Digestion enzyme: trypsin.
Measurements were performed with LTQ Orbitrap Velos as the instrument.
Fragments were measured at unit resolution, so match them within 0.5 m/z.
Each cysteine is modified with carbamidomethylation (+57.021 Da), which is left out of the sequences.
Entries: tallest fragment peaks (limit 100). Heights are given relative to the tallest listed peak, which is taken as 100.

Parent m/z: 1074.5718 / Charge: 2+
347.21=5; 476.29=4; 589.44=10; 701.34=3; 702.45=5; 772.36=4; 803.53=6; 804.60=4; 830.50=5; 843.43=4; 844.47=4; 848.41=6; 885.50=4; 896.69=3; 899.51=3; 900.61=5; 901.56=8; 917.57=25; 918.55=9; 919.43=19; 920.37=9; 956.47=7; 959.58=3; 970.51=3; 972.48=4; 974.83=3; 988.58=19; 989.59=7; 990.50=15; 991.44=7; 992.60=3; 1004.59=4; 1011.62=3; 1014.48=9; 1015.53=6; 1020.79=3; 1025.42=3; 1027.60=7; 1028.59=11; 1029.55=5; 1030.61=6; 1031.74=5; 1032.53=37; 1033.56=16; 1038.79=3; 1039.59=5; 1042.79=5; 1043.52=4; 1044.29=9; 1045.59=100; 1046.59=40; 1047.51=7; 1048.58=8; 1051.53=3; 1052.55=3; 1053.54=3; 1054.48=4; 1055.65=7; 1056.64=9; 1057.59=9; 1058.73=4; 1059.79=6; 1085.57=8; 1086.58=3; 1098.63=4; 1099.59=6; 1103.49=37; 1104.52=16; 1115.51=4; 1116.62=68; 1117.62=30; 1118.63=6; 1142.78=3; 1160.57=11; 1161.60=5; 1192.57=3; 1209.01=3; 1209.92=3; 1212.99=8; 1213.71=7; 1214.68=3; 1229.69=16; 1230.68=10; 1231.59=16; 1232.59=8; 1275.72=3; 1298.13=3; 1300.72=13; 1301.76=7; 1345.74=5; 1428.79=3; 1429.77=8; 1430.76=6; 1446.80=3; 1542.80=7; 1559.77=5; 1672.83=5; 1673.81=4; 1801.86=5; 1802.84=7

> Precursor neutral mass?
By the relation M = (m/z − 1.00728) × 2, M is 2147.129 Da.

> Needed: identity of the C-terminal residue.
Lysine (K)

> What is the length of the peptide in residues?
20 residues in total.

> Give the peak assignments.
347.21 = y(3), 476.29 = y(4), 589.44 = y(5), 702.45 = y(6), 803.53 = y(7), 917.57 = y(8), 988.58 = y(9), 1045.59 = y(10), 1116.62 = y(11), 1229.69 = y(12), 1300.72 = y(13), 848.41 = b(7), 919.43 = b(8), 1032.53 = b(9), 1103.49 = b(10), 1160.57 = b(11), 1231.59 = b(12), 1345.74 = b(13), 1446.80 = b(14), 1559.77 = b(15), 1672.83 = b(16), 1801.86 = b(17), 899.51 = y(8)-18, 970.51 = y(9)-18, 1027.60 = y(10)-18, 1028.59 = y(10)-17, 1098.63 = y(11)-18, 1099.59 = y(11)-17, 701.34 = b(6)-18, 830.50 = b(7)-18, 901.56 = b(8)-18, 1014.48 = b(9)-18, 1085.57 = b(10)-18, 1428.79 = b(14)-18, 1004.59 = a(9), 918.55 = y(8) 13C, 920.37 = b(8) 13C, 989.59 = y(9) 13C, 1029.55 = y(10)-17 13C, 1033.56 = b(9) 13C, 1046.59 = y(10) 13C, 1086.58 = b(10)-18 13C, 1104.52 = b(10) 13C, 1117.62 = y(11) 13C, 1161.60 = b(11) 13C, 1230.68 = y(12) 13C, 1232.59 = b(12) 13C, 1301.76 = y(13) 13C, 1673.81 = b(16) 13C, 1802.84 = b(17) 13C

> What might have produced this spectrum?
  LFDTELEAIAGANTLLESIK - confident

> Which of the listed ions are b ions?
b7, b8, b9, b10, b11, b12, b13, b14, b15, b16 and b17.

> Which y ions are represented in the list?
y3, y4, y5, y6, y7, y8, y9, y10, y11, y12 and y13.